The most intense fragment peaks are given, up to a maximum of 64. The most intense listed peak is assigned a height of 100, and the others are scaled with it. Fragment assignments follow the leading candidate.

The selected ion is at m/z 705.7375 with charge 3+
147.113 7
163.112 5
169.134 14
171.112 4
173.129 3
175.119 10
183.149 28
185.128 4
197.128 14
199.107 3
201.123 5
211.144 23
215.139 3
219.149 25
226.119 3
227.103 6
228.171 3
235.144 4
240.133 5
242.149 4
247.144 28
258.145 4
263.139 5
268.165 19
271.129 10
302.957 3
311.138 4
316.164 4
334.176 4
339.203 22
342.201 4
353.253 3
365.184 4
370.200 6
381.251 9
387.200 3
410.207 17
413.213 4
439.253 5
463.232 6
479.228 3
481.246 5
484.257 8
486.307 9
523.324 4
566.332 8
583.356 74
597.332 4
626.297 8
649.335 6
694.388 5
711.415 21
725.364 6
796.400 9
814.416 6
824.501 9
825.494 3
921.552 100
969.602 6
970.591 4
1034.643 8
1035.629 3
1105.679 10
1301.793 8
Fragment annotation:
- 921.552: y8
- 583.356: y5
- 247.144: b2
- 183.149: internal LP-CO
- 219.149: a2
- 211.144: internal LP
- 339.203: internal PLQ
- 711.415: y6
- 268.165: internal PVA
- 410.207: b3
- 169.134: internal PV-CO
- 197.128: internal PV
- 1105.679: y10
- 175.119: y1
- 486.307: y4
- 381.251: internal PVAL
- 796.400: b7-H2O
- 824.501: y7
- 1034.643: y9
- 566.332: y5-NH3
- 1301.793: y12
- 814.416: b7
- 649.335: b6-H2O
- 481.246: internal FYVA
- 263.139: internal YV
- 240.133: internal VAS-H2O
- 694.388: y6-NH3
- 171.112: internal VA
- 235.144: y4-NH3++
- 258.145: internal VAS
- 311.138: internal FY
- 242.149: internal LQ
- 185.128: internal AL
- 334.176: internal YVA
- 199.107: internal PT
- 215.139: internal TL
- 226.119: internal QP
Assignment: VFYVASFPVALPLQPPTLR 98%
Elemental formula: C104H159N23O24; Theoretical neutral mass: 2114.1928 Da; Precursor mass error: -1.0 ppm; Share of listed intensity explained: 80%; Cleavages seen: 11 of 18; Measured neutral mass: 2114.191 Da

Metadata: The sample was taken from Homo sapiens. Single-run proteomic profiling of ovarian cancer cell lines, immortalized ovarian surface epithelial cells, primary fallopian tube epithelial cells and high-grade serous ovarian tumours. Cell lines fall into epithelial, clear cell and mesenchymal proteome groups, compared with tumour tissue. Experimental condition: material: cell line; strain: COV318. Digestion enzyme: trypsin. Ions fragmented via HCD.